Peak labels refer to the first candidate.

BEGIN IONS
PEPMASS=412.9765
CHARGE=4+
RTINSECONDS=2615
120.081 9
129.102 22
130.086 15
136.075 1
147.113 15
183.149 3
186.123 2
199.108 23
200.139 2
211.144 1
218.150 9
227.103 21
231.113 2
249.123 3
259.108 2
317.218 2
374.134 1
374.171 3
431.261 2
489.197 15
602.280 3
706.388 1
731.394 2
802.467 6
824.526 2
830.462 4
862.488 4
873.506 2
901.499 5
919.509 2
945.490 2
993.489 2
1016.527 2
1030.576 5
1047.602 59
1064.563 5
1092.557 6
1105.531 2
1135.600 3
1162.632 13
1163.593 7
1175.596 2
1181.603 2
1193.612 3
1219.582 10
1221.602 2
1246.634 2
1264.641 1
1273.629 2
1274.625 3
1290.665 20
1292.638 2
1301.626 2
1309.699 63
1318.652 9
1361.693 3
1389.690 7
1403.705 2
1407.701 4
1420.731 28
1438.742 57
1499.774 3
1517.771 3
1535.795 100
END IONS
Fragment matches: 147.11 y1, 218.15 y2, 317.22 y3, 431.26 y4, 706.39 y6, 862.49 y7, 1047.60 y9, 1162.63 y10, 1309.70 y11, 1438.74 y12, 1535.80 y13, 211.14 b2, 602.28 b5, 129.10 y1-H2O, 130.09 y1-NH3, 200.14 y2-H2O, 1030.58 y9-NH3, 1420.73 y12-H2O, 1517.77 y13-H2O, 183.15 a2, 186.12 internal-GK, 199.11 internal-PE-CO, 227.10 internal-PE, 374.17 internal-PEF, 489.20 internal-PEFD, 120.08 immonium F
Proposed peptide: LPEFDGKRFQNVAK - 99%
Elemental formula: C75H117N21O21
Error: +2.2 ppm
Bonds covered: 11 of 13
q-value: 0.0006
Observed mass: 1647.877 Da

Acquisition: The study's record names Homo sapiens and Human immunodeficiency virus 1. Protease treatment was omitted before the peptides were measured. Data acquired on Q Exactive HF.